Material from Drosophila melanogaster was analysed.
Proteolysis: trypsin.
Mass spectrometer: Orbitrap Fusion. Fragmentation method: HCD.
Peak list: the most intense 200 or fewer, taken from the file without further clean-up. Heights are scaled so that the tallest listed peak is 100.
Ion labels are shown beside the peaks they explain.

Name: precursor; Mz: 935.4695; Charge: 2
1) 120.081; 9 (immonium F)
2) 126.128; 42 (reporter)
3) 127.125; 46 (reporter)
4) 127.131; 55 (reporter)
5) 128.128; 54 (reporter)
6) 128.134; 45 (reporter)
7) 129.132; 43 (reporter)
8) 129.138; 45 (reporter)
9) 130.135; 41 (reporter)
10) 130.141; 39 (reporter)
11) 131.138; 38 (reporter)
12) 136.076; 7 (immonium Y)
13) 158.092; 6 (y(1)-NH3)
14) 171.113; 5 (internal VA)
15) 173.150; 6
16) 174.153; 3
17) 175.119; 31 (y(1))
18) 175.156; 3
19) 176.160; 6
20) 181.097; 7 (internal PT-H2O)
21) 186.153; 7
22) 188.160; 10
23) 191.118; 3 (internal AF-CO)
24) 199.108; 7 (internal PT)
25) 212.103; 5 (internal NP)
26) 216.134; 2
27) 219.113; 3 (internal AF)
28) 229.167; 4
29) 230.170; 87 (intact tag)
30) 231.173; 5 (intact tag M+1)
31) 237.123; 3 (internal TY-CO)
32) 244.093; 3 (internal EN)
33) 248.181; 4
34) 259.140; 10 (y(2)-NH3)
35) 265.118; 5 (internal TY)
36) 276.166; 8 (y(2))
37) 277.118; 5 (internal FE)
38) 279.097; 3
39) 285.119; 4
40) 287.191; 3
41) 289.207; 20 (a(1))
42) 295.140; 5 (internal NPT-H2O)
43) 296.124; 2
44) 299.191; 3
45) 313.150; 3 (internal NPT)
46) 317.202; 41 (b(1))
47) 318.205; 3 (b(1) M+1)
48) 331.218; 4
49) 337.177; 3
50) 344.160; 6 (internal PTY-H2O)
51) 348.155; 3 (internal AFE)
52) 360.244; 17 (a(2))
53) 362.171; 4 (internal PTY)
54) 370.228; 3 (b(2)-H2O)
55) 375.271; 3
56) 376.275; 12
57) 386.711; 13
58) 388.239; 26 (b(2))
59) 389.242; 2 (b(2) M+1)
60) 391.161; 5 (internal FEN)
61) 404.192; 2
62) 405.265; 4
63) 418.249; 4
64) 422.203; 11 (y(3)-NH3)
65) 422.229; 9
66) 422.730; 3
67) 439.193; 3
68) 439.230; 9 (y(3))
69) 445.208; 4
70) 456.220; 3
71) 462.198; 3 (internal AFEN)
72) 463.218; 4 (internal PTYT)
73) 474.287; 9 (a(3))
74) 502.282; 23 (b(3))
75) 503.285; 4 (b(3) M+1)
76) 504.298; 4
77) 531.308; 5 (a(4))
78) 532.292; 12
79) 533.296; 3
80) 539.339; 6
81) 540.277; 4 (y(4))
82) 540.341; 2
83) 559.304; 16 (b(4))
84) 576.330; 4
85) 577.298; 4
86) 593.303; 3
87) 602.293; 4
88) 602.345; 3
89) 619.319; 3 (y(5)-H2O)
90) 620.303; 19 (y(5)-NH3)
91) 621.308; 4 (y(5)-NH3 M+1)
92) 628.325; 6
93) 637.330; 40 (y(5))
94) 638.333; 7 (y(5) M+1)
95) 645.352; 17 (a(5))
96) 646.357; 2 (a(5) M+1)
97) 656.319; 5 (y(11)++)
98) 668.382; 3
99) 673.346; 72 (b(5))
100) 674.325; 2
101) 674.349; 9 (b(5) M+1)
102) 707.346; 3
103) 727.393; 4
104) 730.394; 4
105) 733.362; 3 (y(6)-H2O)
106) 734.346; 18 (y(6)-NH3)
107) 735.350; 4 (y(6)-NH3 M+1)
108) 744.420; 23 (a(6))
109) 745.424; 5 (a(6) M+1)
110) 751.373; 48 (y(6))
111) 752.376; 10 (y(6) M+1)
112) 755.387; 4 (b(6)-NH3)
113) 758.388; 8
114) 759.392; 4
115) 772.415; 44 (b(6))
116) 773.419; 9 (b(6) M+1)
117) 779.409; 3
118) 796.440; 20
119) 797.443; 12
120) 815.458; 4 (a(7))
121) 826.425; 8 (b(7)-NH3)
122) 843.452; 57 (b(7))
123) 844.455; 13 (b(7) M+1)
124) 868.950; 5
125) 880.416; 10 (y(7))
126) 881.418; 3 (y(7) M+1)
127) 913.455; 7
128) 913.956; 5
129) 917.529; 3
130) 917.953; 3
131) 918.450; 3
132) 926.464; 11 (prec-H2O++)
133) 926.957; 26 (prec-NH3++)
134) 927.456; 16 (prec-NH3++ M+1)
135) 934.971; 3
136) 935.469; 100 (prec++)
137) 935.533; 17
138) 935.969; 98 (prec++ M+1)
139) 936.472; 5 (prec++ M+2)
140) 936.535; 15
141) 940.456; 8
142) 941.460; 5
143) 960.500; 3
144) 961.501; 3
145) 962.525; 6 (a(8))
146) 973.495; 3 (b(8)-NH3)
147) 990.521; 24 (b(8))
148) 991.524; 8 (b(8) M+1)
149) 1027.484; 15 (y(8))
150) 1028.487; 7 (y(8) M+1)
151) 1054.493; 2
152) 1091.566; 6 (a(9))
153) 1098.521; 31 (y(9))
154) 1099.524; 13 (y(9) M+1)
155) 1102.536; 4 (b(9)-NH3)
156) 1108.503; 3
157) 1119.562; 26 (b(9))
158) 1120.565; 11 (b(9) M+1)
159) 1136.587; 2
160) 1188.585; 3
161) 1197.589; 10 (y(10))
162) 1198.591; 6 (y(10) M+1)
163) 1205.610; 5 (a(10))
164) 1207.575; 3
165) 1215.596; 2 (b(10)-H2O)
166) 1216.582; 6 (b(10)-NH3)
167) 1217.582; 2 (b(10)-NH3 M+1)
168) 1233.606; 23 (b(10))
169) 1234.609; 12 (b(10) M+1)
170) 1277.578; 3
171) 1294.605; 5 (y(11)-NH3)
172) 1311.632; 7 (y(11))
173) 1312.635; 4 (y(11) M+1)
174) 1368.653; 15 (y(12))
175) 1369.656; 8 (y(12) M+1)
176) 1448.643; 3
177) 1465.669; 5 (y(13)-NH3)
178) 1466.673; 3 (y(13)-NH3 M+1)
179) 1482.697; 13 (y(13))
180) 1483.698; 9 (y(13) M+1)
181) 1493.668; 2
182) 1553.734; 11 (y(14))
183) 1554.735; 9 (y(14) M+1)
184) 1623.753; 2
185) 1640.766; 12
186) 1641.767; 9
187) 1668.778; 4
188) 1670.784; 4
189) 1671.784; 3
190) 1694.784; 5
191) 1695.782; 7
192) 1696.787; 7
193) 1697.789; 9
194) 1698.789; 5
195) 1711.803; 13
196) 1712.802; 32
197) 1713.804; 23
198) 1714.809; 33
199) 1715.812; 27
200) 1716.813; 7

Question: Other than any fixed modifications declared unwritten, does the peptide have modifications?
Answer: Yes, it bears a TMT 6/10/11-plex tag on the N-terminus.

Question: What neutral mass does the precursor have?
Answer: In daltons, 1868.924, from (m/z − 1.00728) × 2.

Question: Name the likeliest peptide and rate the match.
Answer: {"(tmt)-SANGNVAFENPTYTR": 0.99}

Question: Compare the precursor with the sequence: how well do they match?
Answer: A theoretical m/z of 935.4683 puts the error at +1.3 ppm.